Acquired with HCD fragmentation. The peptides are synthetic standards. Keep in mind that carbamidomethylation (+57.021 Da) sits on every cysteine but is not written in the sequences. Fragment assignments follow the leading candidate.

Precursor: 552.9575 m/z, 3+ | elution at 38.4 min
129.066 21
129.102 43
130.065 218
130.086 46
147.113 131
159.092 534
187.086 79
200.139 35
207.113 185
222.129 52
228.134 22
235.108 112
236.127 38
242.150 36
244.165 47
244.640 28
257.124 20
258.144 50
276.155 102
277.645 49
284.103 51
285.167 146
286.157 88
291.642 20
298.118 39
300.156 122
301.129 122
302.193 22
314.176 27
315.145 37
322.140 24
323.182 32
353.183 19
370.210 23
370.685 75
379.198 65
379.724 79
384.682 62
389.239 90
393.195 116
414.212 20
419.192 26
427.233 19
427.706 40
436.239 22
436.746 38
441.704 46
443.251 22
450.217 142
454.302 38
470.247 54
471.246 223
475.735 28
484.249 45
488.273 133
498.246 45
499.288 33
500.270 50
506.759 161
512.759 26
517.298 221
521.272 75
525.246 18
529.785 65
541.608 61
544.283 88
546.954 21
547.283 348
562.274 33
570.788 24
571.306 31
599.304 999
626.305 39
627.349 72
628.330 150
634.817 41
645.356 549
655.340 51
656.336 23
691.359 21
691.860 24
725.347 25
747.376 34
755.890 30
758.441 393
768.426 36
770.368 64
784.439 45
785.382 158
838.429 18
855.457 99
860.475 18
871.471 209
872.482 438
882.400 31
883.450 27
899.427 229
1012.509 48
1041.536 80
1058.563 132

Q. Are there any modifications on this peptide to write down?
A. None to report.

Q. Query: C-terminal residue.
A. Residue: lysine (K).

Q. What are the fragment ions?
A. 129.102 [y1-18] | 130.086 [y1-17] | 147.113 [y1] | 159.092 [immonium W] | 200.139 [internal NI-28] | 228.134 [internal NI] | 236.127 [b3^2+] | 242.150 [internal IQ] | 257.124 [internal QQ] | 258.144 [y2-18] | 276.155 [y2] | 285.167 [b2] | 291.642 [b4-17^2+] | 300.156 [b4^2+] | 301.129 [internal WN] | 314.176 [y5-18^2+] | 315.145 [internal QW] | 323.182 [y5^2+] | 370.210 [internal IQQ] | 379.724 [y6^2+] | 384.682 [b5-17^2+] | 389.239 [y3] | 393.195 [b5^2+] | 414.212 [internal WNI] | 436.746 [y7^2+] | 441.704 [b6-17^2+] | 443.251 [a3] | 450.217 [b6^2+] | 471.246 [b3] | 484.249 [internal NIQQ] | 498.246 [b7-17^2+] | 499.288 [y4-18] | 500.270 [y4-17] | 506.759 [b7^2+] | 517.298 [y4] | 521.272 [y8-17^2+] | 529.785 [y8^2+] | 546.954 [precursor-18^3+] | 547.283 [precursor-17^3+] | 562.274 [b8-17^2+] | 570.788 [b8^2+] | 571.306 [a4] | 599.304 [b4] | 626.305 [b9-17^2+] | 627.349 [y5-18] | 628.330 [y5-17] | 634.817 [b9^2+] | 645.356 [y5] | 691.359 [b10^2+] | 691.860 [b10^2+ isotope] | 758.441 [y6] | 785.382 [b5] | 855.457 [y7-17] | 872.482 [y7] | 882.400 [b6-17] | 899.427 [b6] | 1012.509 [b7] | 1041.536 [y8-17] | 1058.563 [y8]

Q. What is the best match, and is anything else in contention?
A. RQWQWNIQQLEK (prob. 99%)

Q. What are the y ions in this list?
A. y1, y2, y3, y4, y5, y6, y7 and y8.

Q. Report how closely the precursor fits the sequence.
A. The theoretical value, m/z 552.9584, yields a relative error of -1.5 ppm.